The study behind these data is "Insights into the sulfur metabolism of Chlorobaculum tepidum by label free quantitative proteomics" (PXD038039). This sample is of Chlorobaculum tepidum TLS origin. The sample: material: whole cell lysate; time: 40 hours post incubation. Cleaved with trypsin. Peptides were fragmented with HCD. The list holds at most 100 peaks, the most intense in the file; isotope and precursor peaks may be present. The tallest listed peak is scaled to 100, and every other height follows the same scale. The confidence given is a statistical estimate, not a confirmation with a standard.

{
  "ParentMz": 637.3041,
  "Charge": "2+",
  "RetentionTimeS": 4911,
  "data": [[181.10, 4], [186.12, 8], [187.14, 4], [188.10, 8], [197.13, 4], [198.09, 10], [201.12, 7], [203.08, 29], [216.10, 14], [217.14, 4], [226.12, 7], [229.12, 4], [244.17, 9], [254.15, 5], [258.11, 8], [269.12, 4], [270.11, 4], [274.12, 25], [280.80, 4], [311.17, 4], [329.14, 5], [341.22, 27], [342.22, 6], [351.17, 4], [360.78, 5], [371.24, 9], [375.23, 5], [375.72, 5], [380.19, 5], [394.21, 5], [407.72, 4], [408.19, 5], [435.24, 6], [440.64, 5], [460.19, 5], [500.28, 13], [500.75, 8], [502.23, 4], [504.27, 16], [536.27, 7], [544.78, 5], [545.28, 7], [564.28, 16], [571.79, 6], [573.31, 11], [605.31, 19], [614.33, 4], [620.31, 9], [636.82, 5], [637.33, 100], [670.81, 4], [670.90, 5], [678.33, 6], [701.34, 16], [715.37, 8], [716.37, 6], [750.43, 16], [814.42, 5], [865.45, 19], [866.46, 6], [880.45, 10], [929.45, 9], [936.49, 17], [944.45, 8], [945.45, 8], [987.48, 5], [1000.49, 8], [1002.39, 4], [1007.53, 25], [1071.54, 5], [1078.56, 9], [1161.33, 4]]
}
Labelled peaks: 203.08 = b2; 258.11 = int. AAD; 274.12 = b3; 329.14 = int. AAAD; 351.17 = y5++; 371.24 = y3-CH4SO; 375.72 = y6-CH4SO++; 380.19 = int. LHE; 407.72 = y6++; 435.24 = y3; 460.19 = b5; 500.28 = y4-CH4SO; 500.75 = y8++; 504.27 = y9-CH4SO++; 536.27 = y9++; 564.28 = y4; 571.79 = y10++; 605.31 = precursor-CH4SO++; 701.34 = y5; 750.43 = y6-CH4SO; 814.42 = y6; 865.45 = y7-CH4SO; 866.46 = y7-CH4SO iso1; 929.45 = y7; 936.49 = y8-CH4SO; 1000.49 = y8; 1007.53 = y9-CH4SO; 1071.54 = y9; 1078.56 = y10-CH4SO
Proposed sequence: MAAADLHELM(+15.99)R
Estimated confidence: high, 99%
Competing matches: none close
Mods: oxidation on M10; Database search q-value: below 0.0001; Protein match: Adenylylsulfate reductase, alpha subunit (apsA, Q8KE27); Position in protein: 577-587; Protein's organism: Chlorobaculum tepidum; Measured neutral mass: 1272.594 Da; Order not shown by the fragments: L9-R11